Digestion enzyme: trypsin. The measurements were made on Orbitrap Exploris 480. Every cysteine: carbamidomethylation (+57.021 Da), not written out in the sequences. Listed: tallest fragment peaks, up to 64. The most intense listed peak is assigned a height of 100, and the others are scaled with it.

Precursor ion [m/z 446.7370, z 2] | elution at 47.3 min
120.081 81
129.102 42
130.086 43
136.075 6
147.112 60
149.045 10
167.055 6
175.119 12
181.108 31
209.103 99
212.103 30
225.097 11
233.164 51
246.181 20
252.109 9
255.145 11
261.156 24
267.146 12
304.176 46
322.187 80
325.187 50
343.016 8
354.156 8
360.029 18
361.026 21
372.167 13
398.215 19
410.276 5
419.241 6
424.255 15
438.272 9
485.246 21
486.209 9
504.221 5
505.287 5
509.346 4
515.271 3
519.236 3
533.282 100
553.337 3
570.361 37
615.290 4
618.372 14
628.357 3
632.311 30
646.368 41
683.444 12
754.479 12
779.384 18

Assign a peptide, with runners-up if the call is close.
LFFSHNK (confidence 99%)

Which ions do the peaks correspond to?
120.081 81 F immonium
129.102 42 y1-H2O
130.086 43 y1-NH3
136.075 6 unknown
147.112 60 y1
149.045 10 unknown
167.055 6 unknown
175.119 12 unknown
181.108 31 unknown
209.103 99 unknown
212.103 30 unknown
225.097 11 unknown
233.164 51 a2
246.181 20 unknown
252.109 9 unknown
255.145 11 unknown
261.156 24 b2
267.146 12 unknown
304.176 46 unknown
322.187 80 unknown
325.187 50 unknown
343.016 8 unknown
354.156 8 int FSH-H2O
360.029 18 unknown
361.026 21 unknown
372.167 13 int FSH
398.215 19 y3
410.276 5 unknown
419.241 6 unknown
424.255 15 unknown
438.272 9 unknown
485.246 21 y4
486.209 9 int FSHN
504.221 5 unknown
505.287 5 unknown
509.346 4 unknown
515.271 3 unknown
519.236 3 int FFSH
533.282 100 unknown
553.337 3 unknown
570.361 37 unknown
615.290 4 y5-NH3
618.372 14 unknown
628.357 3 unknown
632.311 30 b5
646.368 41 unknown
683.444 12 unknown
754.479 12 unknown
779.384 18 y6
Apparently also in the isolation window: HAIPNLVK (2+, m/z 446.27): b2 209.103, y2 246.181, b3 322.187, b4 419.241, b5 533.282, y5 570.361, b6 646.368, y6 683.444, y7 754.479